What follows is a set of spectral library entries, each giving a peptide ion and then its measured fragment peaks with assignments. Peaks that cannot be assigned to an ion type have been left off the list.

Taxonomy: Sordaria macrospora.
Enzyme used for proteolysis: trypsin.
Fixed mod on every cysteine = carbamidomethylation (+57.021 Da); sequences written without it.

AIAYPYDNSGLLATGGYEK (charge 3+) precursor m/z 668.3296
147.112: 6 y1;
157.133: 65 a2;
185.128: 58 b2;
207.113: 10 AY-CO internal;
233.128: 21 YP-CO internal;
235.108: 5 AY internal;
256.165: 58 b3;
258.144: 10 y2-H2O;
261.123: 8 YP internal;
276.155: 10 y2;
278.114: 3 GGY internal;
376.150: 20 PYD internal;
391.233: 6 a4;
407.157: 2 GGYE internal;
410.713: 3 y8-H2O++;
419.231: 5 b4;
439.218: 7 y3;
490.191: 15 PYDN internal;
496.240: 12 y4;
553.262: 36 y5;
634.242: 10 PYDNSG internal;
654.309: 70 y6;
707.330: 16 y7-H2O;
725.346: 100 y7;
784.376: 4 y15-NH3++;
820.408: 5 y8-H2O;
838.428: 60 y8;
951.506: 4 y9;
1008.531: 14 y10;
1035.440: 3 b10-NH3;
1052.456: 19 b10;
1165.541: 7 b11;
1166.555: 8 b11 isotope;
1307.602: 5 y13-NH3
P(correct): 0.99

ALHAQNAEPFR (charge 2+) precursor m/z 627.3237
101.071: 2 imm. Q;
110.072: 51 imm. H;
157.133: 13 a2;
175.119: 11 y1;
181.108: 5 HA-CO internal;
185.130: 1 b2;
209.104: 19 HA internal;
251.150: 2 LH internal;
304.177: 13 b3-H2O;
322.187: 40 b3;
365.231: 2 a4;
393.226: 11 b4;
402.213: 6 y3-NH3;
419.240: 26 y3;
521.282: 3 b5;
526.258: 5 y9-H2O++;
526.747: 4 y9-NH3++;
535.262: 63 y9++;
548.283: 5 y4;
591.805: 4 y10++;
618.301: 3 b6-NH3;
618.814: 3 precursor-NH3++;
619.321: 7 y5;
706.354: 3 b7;
733.361: 23 y6;
835.402: 4 b8;
843.405: 2 y7-H2O;
844.388: 5 y7-NH3;
861.421: 48 y7;
915.428: 3 b9-NH3;
932.455: 100 b9;
1069.507: 17 y9
P(correct): 0.99

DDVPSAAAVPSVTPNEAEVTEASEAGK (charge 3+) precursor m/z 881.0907
185.092: 10 PS internal;
204.134: 8 y2;
212.103: 7 PN internal;
231.062: 10 b2;
238.118: 5 PSA-H2O internal;
256.129: 7 PSA internal;
266.150: 9 VPS-H2O internal;
275.171: 8 y3;
284.161: 10 VPS internal;
327.165: 12 PSAA internal;
330.129: 8 b3;
341.144: 10 PNE internal;
385.207: 16 PSVT internal;
398.204: 22 PSAAA internal;
412.182: 4 PNEA internal;
442.194: 4 TPNE internal;
491.247: 10 y5;
497.272: 33 PSAAAV internal;
541.226: 6 PNEAE internal;
562.284: 14 y6;
656.287: 4 b7;
691.322: 16 y7;
709.317: 10 b8-H2O;
727.327: 26 b8;
792.373: 39 y8;
826.392: 16 b9;
891.442: 31 y9;
908.431: 9 y18++;
1020.485: 24 y10;
1091.518: 27 y11;
1334.596: 5 y13;
1414.620: 4 y14-NH3;
1431.659: 100 y14;
1532.707: 16 y15;
1798.830: 9 y18-NH3
P(correct): 0.99

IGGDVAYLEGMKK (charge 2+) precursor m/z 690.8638
129.102: 23 y1-H2O;
130.086: 5 y1-NH3;
136.076: 8 imm. Y;
143.118: 6 a2;
147.113: 9 y1;
171.113: 24 b2;
207.114: 6 AY-CO internal;
228.134: 8 b3;
230.078: 10 GGD internal;
235.108: 8 AY internal;
260.144: 3 MK internal;
272.124: 6 GDV internal;
275.208: 10 y2;
315.166: 2 a4;
325.151: 4 b4-H2O;
329.146: 23 GGDV internal;
334.177: 3 VAY internal;
343.161: 37 b4;
406.249: 4 y3;
414.238: 18 a5;
442.229: 5 b5;
463.271: 23 y4;
485.273: 3 a6;
513.271: 5 b6;
574.305: 5 y5-H2O;
592.314: 21 y5;
605.813: 6 y11++;
634.322: 16 y12++;
648.333: 3 a7;
676.330: 5 b7;
705.399: 33 y6;
850.446: 3 y7-H2O;
868.460: 71 y7;
921.484: 3 y8-H2O;
939.498: 100 y8;
1038.564: 25 y9;
1153.601: 9 y10;
1210.613: 19 y11;
1267.637: 53 y12
P(correct): 0.99

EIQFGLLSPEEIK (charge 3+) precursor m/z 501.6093
120.081: 11 imm. F;
129.102: 10 y1-H2O;
130.086: 7 y1-NH3;
147.113: 10 y1;
173.129: 3 LS-CO internal;
201.123: 7 LS internal;
215.139: 18 a2;
225.123: 11 b2-H2O;
227.102: 10 PE internal;
242.149: 6 IQ internal;
243.133: 6 b2;
248.138: 3 QF-CO internal;
260.196: 14 y2;
276.133: 4 QF internal;
308.169: 34 y5++;
314.134: 5 SPE internal;
318.181: 6 FGL internal;
351.686: 6 y6++;
353.182: 30 b3-H2O;
356.145: 26 PEE internal;
389.239: 9 y3;
443.177: 15 SPEE internal;
469.229: 13 PEEI internal;
484.278: 5 y9-H2O++;
518.280: 16 y4;
557.271: 33 b5-H2O;
558.259: 5 b5-NH3;
575.281: 16 b5;
615.335: 100 y5;
660.370: 6 a6;
670.353: 6 b6-H2O;
688.362: 18 b6;
702.366: 77 y6;
797.437: 9 y7-H2O;
815.450: 22 y7
P(correct): 0.99

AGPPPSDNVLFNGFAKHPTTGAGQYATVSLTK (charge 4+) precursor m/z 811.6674
248.160: 27 y2;
252.134: 8 GPP internal;
319.140: 8 FNG internal;
323.170: 17 b4;
361.244: 15 y3;
448.278: 38 y4;
547.344: 26 y5;
604.279: 7 b7-H2O;
608.267: 23 PPPSDN internal;
648.392: 57 y6;
719.428: 84 y7;
807.401: 16 precursor-NH3++++;
816.429: 15 y16++;
882.493: 100 y8;
1006.835: 29 y29+++;
1010.542: 15 y9;
1067.576: 34 y10;
1195.609: 26 y12;
1494.779: 99 y15;
1631.826: 8 y16;
2149.083: 50 y21;
2234.070: 35 b23;
2279.122: 16 y22-NH3;
2296.156: 67 y22
P(correct): 0.99